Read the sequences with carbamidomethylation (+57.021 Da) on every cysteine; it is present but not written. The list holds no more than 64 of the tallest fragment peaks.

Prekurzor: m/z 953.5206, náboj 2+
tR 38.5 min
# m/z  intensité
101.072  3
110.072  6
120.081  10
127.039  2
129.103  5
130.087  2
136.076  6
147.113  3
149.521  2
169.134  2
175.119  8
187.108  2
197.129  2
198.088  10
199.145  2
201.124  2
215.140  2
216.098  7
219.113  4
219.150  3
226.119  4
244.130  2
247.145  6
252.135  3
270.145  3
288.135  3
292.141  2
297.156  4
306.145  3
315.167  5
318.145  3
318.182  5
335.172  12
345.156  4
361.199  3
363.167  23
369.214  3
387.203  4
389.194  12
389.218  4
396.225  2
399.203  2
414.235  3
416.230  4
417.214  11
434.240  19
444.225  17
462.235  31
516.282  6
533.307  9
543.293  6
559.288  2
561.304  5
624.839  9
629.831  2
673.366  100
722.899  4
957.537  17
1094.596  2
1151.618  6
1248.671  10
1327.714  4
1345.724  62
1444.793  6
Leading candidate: GSAFVVPPGHPVVEIASSR, probability 99%
Modifications: none
Theoretical neutral mass: 1905.0108 Da
Error: +8.3 ppm
Share of listed intensity explained: 83%
Bonds covered: 10 of 18
Measured neutral mass: 1905.027 Da
Order not shown by the fragments: G1-A3, P11-E14, I15-S18
Annotated peaks:
ion	m/z
imm H	110.072
imm F	120.081
internal VP-28	169.134
y1	175.119
internal VP	197.129
b3-18	198.088
internal VV	199.145
b3	216.098
internal AF	219.113
internal FV-28	219.150
internal FV	247.145
internal PPG	252.135
internal SAF-18	288.135
internal PGH	292.141
internal SAF	306.145
internal AFV	318.182
a4	335.172
b4-18	345.156
b4	363.167
internal PPGH	389.194
a5	434.240
b5-18	444.225
b5	462.235
y5-17	516.282
y5	533.307
b6-18	543.293
b6	561.304
y12^2+	624.839
y13^2+	673.366
y14^2+	722.899
y9	957.537
y10	1094.596
y11	1151.618
y12	1248.671
y13-18	1327.714
y13	1345.724
y14	1444.793

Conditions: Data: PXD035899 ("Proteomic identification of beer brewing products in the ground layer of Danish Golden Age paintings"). Sample conditions: material: painting ground layer (canvas). The sample was digested using trypsin. Spectra were recorded on Q Exactive HF using HCD fragmentation.